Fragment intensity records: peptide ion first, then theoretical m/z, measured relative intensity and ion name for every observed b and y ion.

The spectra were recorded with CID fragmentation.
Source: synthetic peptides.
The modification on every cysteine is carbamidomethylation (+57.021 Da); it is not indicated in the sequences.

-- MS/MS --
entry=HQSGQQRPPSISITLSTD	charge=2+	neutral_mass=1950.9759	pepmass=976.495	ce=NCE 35
M/Z | rel_int | Annotation
----- | ----- | -----
322.124 | 1 | y_3
353.157 | 2 | b_3
410.178 | 1 | b_4
435.209 | 1 | y_4
508.755 | 1 | b_9++
536.256 | 5 | y_5
538.237 | 5 | b_5
608.813 | 4 | b_11++
649.340 | 4 | y_6
652.329 | 10 | b_12++
666.295 | 9 | b_6
707.880 | 1 | y_13++
708.871 | 25 | b_13++
736.372 | 6 | y_7
759.395 | 50 | b_14++
771.910 | 1 | y_14++
800.420 | 1 | y_15++
815.937 | 100 | b_15++
822.397 | 52 | b_7
843.936 | 3 | y_16++
849.456 | 3 | y_8
859.453 | 42 | b_16++
907.966 | 16 | y_17++
909.977 | 47 | b_17++
919.449 | 32 | b_8
936.488 | 15 | y_9
1016.502 | 2 | b_9
1033.541 | 1 | y_10
1103.534 | 3 | b_10
1130.594 | 46 | y_11
1216.618 | 26 | b_11
1286.695 | 15 | y_12
1303.650 | 4 | b_12
1414.754 | 5 | y_13
1416.734 | 22 | b_13
1517.782 | 2 | b_14
1542.812 | 1 | y_14
1599.834 | 14 | y_15
1630.866 | 1 | b_15
1686.866 | 45 | y_16
1717.898 | 1 | b_16
1814.924 | 2 | y_17

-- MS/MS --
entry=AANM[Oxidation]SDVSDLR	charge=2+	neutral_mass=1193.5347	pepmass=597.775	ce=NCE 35
M/Z | rel_int | Annotation
----- | ----- | -----
175.119 | 2 | y_1
257.124 | 4 | b_3
288.203 | 43 | y_2
295.169 | 1 | y_5++
396.198 | 1 | y_7++
403.230 | 11 | y_3
404.160 | 14 | b_4
469.716 | 3 | y_8++
490.262 | 44 | y_4
491.192 | 13 | b_5
526.737 | 100 | y_9++
562.256 | 13 | y_10++
589.330 | 51 | y_5
606.219 | 3 | b_6
704.357 | 24 | y_6
705.287 | 22 | b_7
791.389 | 55 | y_7
792.319 | 23 | b_8
907.346 | 16 | b_9
938.425 | 14 | y_8
1020.430 | 3 | b_10
1052.468 | 4 | y_9
1123.505 | 1 | y_10

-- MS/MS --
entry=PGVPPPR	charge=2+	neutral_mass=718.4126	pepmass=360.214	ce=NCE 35
M/Z | rel_int | Annotation
----- | ----- | -----
155.081 | 24 | b_2
175.119 | 1 | y_1
233.642 | 9 | y_4++
254.150 | 50 | b_3
272.172 | 1 | y_2
283.176 | 3 | y_5++
351.203 | 5 | b_4
369.224 | 4 | y_3
448.255 | 1 | b_5
466.277 | 100 | y_4
545.308 | 1 | b_6
565.346 | 3 | y_5
622.367 | 3 | y_6

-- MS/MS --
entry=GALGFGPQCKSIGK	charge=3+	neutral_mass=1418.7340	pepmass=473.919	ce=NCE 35
M/Z | rel_int | Annotation
----- | ----- | -----
147.113 | 1 | y_1
159.113 | 1 | y_3++
204.134 | 1 | y_2
242.150 | 9 | b_3
266.676 | 1 | y_5++
299.171 | 7 | b_4
317.218 | 1 | y_3
346.692 | 1 | y_6++
404.250 | 1 | y_4
410.721 | 1 | y_7++
446.240 | 14 | b_5
459.247 | 10 | y_8++
487.758 | 31 | y_9++
503.261 | 3 | b_6
508.753 | 1 | b_10++
532.345 | 1 | y_5
552.269 | 1 | b_11++
561.292 | 28 | y_10++
589.803 | 85 | y_11++
600.314 | 1 | b_7
608.811 | 1 | b_12++
637.322 | 2 | b_13++
646.345 | 100 | y_12++
681.864 | 1 | y_13++
692.376 | 1 | y_6
728.373 | 1 | b_8
820.435 | 1 | y_7
888.403 | 1 | b_9
917.487 | 1 | y_8
974.509 | 1 | y_9
1016.498 | 1 | b_10

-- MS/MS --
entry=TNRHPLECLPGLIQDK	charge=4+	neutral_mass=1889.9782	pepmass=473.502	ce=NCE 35
M/Z | rel_int | Annotation
----- | ----- | -----
147.113 | 1 | y_1
170.424 | 1 | b_4+++
195.603 | 1 | y_3++
216.098 | 1 | b_2
240.470 | 1 | b_6+++
252.145 | 3 | y_4++
255.133 | 1 | b_4++
262.140 | 1 | y_2
308.687 | 4 | y_5++
336.828 | 3 | b_8+++
337.198 | 3 | y_6++
360.201 | 1 | b_6++
372.199 | 2 | b_3
374.522 | 7 | b_9+++
385.724 | 70 | y_7++
390.198 | 8 | y_3
406.873 | 5 | b_10+++
424.722 | 1 | b_7++
425.880 | 10 | b_11+++
442.266 | 1 | y_8++
463.575 | 13 | b_12+++
501.270 | 4 | b_13+++
503.282 | 26 | y_4
504.738 | 50 | b_8++
507.269 | 1 | y_13+++
509.258 | 1 | b_4
543.956 | 1 | b_14+++
561.280 | 100 | b_9++
582.298 | 1 | b_15+++
586.803 | 1 | y_10++
606.311 | 1 | b_5
609.806 | 1 | b_10++
616.366 | 5 | y_5
638.317 | 45 | b_11++
643.345 | 1 | y_11++
673.388 | 10 | y_6
694.859 | 20 | b_12++
719.395 | 1 | b_6
751.401 | 1 | b_13++
760.401 | 1 | y_13++
770.441 | 27 | y_7
815.430 | 1 | b_14++
848.437 | 1 | b_7
872.944 | 1 | b_15++
1008.468 | 1 | b_8

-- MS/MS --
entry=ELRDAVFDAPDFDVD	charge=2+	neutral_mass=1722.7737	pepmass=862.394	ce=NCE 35
M/Z | rel_int | Annotation
----- | ----- | -----
348.140 | 3 | y_3
399.235 | 2 | b_3
416.222 | 2 | b_7++
473.735 | 1 | b_8++
495.209 | 5 | y_4
509.254 | 23 | b_9++
514.262 | 5 | b_4
557.780 | 1 | b_10++
585.299 | 5 | b_5
610.235 | 2 | y_5
615.293 | 6 | b_11++
684.367 | 73 | b_6
688.828 | 16 | b_12++
707.288 | 85 | y_6
741.331 | 5 | y_13++
746.341 | 34 | b_13++
778.325 | 32 | y_7
795.875 | 72 | b_14++
797.873 | 7 | y_14++
831.436 | 62 | b_7
893.352 | 10 | y_8
946.463 | 32 | b_8
1017.500 | 100 | b_9
1040.421 | 43 | y_9
1114.553 | 2 | b_10
1139.489 | 7 | y_10
1210.526 | 2 | y_11
1229.580 | 8 | b_11
1325.553 | 1 | y_12
1376.648 | 14 | b_12
1491.675 | 5 | b_13

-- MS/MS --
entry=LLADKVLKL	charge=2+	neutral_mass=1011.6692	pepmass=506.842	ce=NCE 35
M/Z | rel_int | Annotation
----- | ----- | -----
227.175 | 36 | b_2
260.197 | 11 | y_2
271.171 | 1 | b_5++
298.213 | 4 | b_3
300.726 | 2 | y_5++
320.705 | 1 | b_6++
358.239 | 1 | y_6++
373.281 | 6 | y_3
377.247 | 1 | b_7++
393.758 | 32 | y_7++
413.239 | 7 | b_4
441.295 | 35 | b_8++
450.300 | 78 | y_8++
472.349 | 7 | y_4
541.334 | 3 | b_5
600.444 | 14 | y_5
640.403 | 12 | b_6
715.471 | 14 | y_6
753.487 | 38 | b_7
786.508 | 100 | y_7
881.582 | 5 | b_8
899.592 | 7 | y_8

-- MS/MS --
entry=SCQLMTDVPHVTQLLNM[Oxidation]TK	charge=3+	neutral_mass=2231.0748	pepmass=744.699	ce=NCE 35
M/Z | rel_int | Annotation
----- | ----- | -----
248.070 | 8 | b_2
248.160 | 8 | y_2
368.207 | 1 | y_6++
376.129 | 7 | b_3
395.196 | 1 | y_3
432.236 | 1 | y_7++
489.213 | 14 | b_4
509.239 | 4 | y_4
532.294 | 1 | y_9++
585.258 | 2 | b_10++
620.253 | 12 | b_5
622.323 | 4 | y_5
634.792 | 2 | b_11++
649.350 | 38 | y_11++
685.316 | 2 | b_12++
698.884 | 17 | y_12++
721.301 | 7 | b_6
735.407 | 5 | y_6
749.345 | 1 | b_13++
805.887 | 2 | b_14++
806.922 | 68 | y_14++
836.328 | 6 | b_7
862.429 | 2 | b_15++
863.466 | 14 | y_7
872.442 | 90 | y_15++
919.450 | 5 | b_16++
928.984 | 66 | y_16++
935.396 | 5 | b_8
964.513 | 5 | y_8
992.968 | 100 | b_17++
993.013 | 100 | y_17++
1043.492 | 2 | b_18++
1063.582 | 2 | y_9
1200.641 | 1 | y_10
1297.693 | 4 | y_11
1396.762 | 1 | y_12
1497.682 | 1 | b_13

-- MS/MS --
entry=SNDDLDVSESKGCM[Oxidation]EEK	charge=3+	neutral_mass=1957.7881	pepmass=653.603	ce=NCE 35
M/Z | rel_int | Annotation
----- | ----- | -----
202.082 | 4 | b_2
203.103 | 1 | y_3++
276.155 | 1 | y_2
317.109 | 3 | b_3
385.146 | 1 | y_6++
405.198 | 1 | y_3
432.136 | 3 | b_4
449.194 | 1 | y_7++
492.710 | 5 | y_8++
545.220 | 2 | b_5
552.233 | 1 | y_4
557.231 | 4 | y_9++
595.762 | 1 | b_11++
600.747 | 26 | y_10++
650.281 | 1 | y_11++
660.247 | 1 | b_6
707.795 | 53 | y_12++
712.264 | 1 | y_5
759.316 | 1 | b_7
764.337 | 33 | y_13++
769.286 | 2 | y_6
821.850 | 32 | y_14++
842.327 | 1 | b_15++
846.348 | 1 | b_8
879.364 | 100 | y_15++
897.380 | 1 | y_7
906.849 | 1 | b_16++
975.390 | 1 | b_9
984.412 | 1 | y_8
1062.422 | 1 | b_10
1113.455 | 1 | y_9
1200.487 | 1 | y_10

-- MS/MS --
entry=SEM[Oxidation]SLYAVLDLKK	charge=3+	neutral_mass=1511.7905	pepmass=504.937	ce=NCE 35
M/Z | rel_int | Annotation
----- | ----- | -----
147.113 | 1 | y_1
194.650 | 1 | y_3++
217.082 | 19 | b_2
252.163 | 1 | y_4++
275.208 | 2 | y_2
308.705 | 3 | y_5++
358.239 | 6 | y_6++
364.117 | 3 | b_3
388.292 | 7 | y_3
393.758 | 3 | y_7++
451.149 | 1 | b_4
475.289 | 10 | y_8++
531.832 | 4 | y_9++
564.233 | 3 | b_5
575.348 | 47 | y_10++
616.403 | 28 | y_5
648.865 | 100 | y_11++
683.850 | 1 | b_12++
713.387 | 7 | y_12++
715.471 | 7 | y_6
727.297 | 4 | b_6
786.508 | 6 | y_7
798.334 | 7 | b_7
897.402 | 3 | b_8
949.572 | 3 | y_8
1010.486 | 1 | b_9
1062.656 | 1 | y_9
1125.513 | 1 | b_10
1149.688 | 1 | y_10
1238.597 | 1 | b_11

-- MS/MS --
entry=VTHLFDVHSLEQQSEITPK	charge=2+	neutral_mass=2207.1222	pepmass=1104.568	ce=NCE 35
M/Z | rel_int | Annotation
----- | ----- | -----
338.182 | 6 | b_3
345.213 | 10 | y_3
451.266 | 14 | b_4
458.297 | 5 | y_4
530.269 | 2 | y_9++
587.340 | 6 | y_5
598.335 | 17 | b_5
630.328 | 1 | y_11++
674.372 | 13 | y_6
698.857 | 4 | y_12++
713.362 | 49 | b_6
748.391 | 3 | y_13++
767.886 | 11 | b_13++
802.430 | 20 | y_7
811.402 | 7 | b_14++
812.430 | 59 | b_7
875.923 | 24 | b_15++
879.439 | 7 | y_15++
930.489 | 24 | y_8
932.465 | 40 | b_16++
935.981 | 15 | y_16++
949.489 | 54 | b_8
982.989 | 63 | b_17++
1004.510 | 62 | y_17++
1031.516 | 5 | b_18++
1036.521 | 21 | b_9
1055.034 | 11 | y_18++
1059.532 | 41 | y_9
1149.605 | 16 | b_10
1172.616 | 26 | y_10
1259.648 | 89 | y_11
1278.648 | 32 | b_11
1396.707 | 100 | y_12
1406.706 | 15 | b_12
1495.775 | 52 | y_13
1534.765 | 16 | b_13
1610.802 | 32 | y_14
1621.797 | 3 | b_14
1750.839 | 12 | b_15
1757.870 | 28 | y_15
1863.924 | 26 | b_16
1870.954 | 6 | y_16
1964.971 | 12 | b_17

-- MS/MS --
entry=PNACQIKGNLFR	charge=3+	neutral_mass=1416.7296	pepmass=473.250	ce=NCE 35
M/Z | rel_int | Annotation
----- | ----- | -----
175.119 | 3 | y_1
212.103 | 12 | b_2
218.139 | 1 | y_3++
275.161 | 1 | y_4++
283.140 | 4 | b_3
303.672 | 1 | y_5++
322.187 | 5 | y_2
367.719 | 10 | y_6++
406.708 | 1 | b_7++
424.261 | 13 | y_7++
435.219 | 5 | b_8++
435.271 | 5 | y_3
443.171 | 4 | b_4
488.290 | 3 | y_8++
492.240 | 1 | b_9++
548.782 | 1 | b_10++
549.314 | 5 | y_4
568.306 | 18 | y_9++
571.229 | 8 | b_5
603.824 | 99 | y_10++
606.336 | 36 | y_5
622.316 | 1 | b_11++
660.846 | 100 | y_11++
684.313 | 10 | b_6
734.431 | 9 | y_6
812.408 | 1 | b_7
847.515 | 2 | y_7
869.430 | 1 | b_8
975.573 | 1 | y_8
1096.557 | 1 | b_10